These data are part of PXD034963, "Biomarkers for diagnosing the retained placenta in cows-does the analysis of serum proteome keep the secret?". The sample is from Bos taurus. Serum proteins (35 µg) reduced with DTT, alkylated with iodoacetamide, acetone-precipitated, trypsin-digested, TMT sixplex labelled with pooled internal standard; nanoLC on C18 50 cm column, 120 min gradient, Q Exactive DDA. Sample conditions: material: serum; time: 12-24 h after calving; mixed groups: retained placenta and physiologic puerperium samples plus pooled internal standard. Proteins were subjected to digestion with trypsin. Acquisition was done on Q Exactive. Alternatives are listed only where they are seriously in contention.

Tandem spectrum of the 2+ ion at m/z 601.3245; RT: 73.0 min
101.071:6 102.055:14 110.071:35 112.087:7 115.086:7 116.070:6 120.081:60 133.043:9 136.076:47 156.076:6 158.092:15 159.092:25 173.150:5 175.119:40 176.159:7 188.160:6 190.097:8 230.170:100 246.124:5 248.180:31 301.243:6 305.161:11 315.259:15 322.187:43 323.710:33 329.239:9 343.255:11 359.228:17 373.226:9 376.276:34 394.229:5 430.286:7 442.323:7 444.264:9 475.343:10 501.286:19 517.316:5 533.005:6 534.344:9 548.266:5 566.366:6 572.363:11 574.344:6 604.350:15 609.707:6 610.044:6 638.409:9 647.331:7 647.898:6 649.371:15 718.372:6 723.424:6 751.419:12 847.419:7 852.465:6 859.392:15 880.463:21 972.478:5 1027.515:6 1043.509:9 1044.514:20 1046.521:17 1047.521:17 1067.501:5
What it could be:
1. [TMT6plex]-ISSSFEFR - confident
Calculated mass: 1200.6342 Da
Bond coverage: 7 of 7
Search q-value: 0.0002
Protein: Sex hormone-binding globulin (SHBG, F6PWN7)
Protein positions: 92-99
Fragment annotation: 175.119 y1, 322.187 y2, 859.392 y7, 343.255 b1, 430.286 b2, 517.316 b3, 604.350 b4, 751.419 b5, 880.463 b6, 158.092 y1-17, 305.161 y2-17, 315.259 a1, 723.424 a5, 852.465 a6, 102.055 immonium E, 112.087 immonium R-17, 120.081 immonium F, 230.170 tag ion